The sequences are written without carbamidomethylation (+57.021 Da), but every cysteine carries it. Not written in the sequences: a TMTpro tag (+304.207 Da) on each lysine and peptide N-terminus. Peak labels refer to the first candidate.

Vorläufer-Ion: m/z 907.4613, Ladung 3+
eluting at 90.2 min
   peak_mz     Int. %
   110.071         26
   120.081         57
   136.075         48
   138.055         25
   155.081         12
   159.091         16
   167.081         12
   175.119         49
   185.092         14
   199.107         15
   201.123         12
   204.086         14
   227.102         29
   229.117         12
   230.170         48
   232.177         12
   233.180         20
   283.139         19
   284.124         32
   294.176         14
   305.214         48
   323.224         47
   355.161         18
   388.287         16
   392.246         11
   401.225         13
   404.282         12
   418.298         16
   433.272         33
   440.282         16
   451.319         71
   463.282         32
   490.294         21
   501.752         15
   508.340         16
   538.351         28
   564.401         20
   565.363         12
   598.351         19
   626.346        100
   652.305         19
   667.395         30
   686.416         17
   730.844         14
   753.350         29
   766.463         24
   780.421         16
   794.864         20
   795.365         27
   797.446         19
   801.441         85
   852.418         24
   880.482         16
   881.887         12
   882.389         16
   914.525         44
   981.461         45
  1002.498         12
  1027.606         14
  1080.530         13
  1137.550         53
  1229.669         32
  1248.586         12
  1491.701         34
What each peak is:
  136.075 imm Y
  175.119 y1
  305.214 whole tag
  355.161 int PEQ
  433.272 b1
  490.294 b2
  652.305 y5
  686.416 b4
  753.350 y6
  794.864 y14-18(2+)
  795.365 y14-18(2+) isotope
  801.441 b5
  852.418 y7
  914.525 b6
  981.461 y8
  1027.606 b7
  1080.530 y9
  1137.550 y10
  1229.669 b9
  1248.586 y11-17
  1491.701 y13
Interpretation: QGPVN[+0.9840]LLSDPEQGVEVTGQYER
Estimated confidence: 99%
Formula: C111[13C]7H187N29[15N]2O42
Monoisotopic mass: 2719.3625 Da
Precursor mass error: -0.2 ppm
Matched intensity: 41%
Source protein: Inter-alpha-trypsin inhibitor heavy chain H4 (ITIH4, Q14624)
Location: 754-775
Neutral mass: 2719.362 Da

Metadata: The material is from Homo sapiens. The enzyme used for digestion was trypsin. Mass spectrometer: Orbitrap Exploris 480. Fragmentation method: HCD.